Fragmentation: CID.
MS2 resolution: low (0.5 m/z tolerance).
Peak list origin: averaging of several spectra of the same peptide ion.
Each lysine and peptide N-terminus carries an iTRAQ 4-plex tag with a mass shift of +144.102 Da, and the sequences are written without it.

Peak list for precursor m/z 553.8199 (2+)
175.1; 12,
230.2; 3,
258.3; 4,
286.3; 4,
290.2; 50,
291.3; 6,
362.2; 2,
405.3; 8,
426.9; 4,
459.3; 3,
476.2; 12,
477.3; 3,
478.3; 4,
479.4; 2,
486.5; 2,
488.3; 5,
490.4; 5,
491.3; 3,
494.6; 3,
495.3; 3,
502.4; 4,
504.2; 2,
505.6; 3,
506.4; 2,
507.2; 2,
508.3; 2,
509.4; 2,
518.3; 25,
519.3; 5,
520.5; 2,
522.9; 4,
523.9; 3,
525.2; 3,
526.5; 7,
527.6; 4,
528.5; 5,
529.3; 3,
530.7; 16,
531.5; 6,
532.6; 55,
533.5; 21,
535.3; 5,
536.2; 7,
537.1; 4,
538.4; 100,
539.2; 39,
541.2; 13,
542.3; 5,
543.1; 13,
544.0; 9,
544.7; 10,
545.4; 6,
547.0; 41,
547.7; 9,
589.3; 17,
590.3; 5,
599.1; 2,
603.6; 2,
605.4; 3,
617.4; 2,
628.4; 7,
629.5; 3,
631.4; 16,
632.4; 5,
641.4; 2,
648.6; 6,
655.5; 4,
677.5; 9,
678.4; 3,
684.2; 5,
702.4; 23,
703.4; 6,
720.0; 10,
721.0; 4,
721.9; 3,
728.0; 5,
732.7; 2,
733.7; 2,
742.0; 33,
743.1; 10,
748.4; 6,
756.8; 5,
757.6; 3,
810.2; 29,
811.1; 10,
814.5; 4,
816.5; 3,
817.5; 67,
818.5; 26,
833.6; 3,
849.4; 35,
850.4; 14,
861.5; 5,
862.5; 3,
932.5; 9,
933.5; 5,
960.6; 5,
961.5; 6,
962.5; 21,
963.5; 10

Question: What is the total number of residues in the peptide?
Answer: Residues: 8.

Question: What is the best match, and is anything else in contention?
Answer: IFLIADDR
P(correct): 0.99

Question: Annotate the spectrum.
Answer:
ion	m/z
b6	817.5
y2	290.2
y7	849.4
b6 iso1	818.5
b3	518.3
y6	702.4
y5	589.3
b4	631.4
y7 iso1	850.4
y4	476.2
y1	175.1
precursor-H2O^2	544.7
b7	932.5
y6 iso1	703.4
a3	490.4
b3 iso1	519.3
b7 iso1	933.5
y5 iso1	590.3
b4 iso1	632.4
y4 iso1	477.3
a1	230.2

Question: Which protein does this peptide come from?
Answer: DEAD-box ATP-dependent RNA helicase 3, chloroplastic (RH3, Q8L7S8), residues 588 to 595.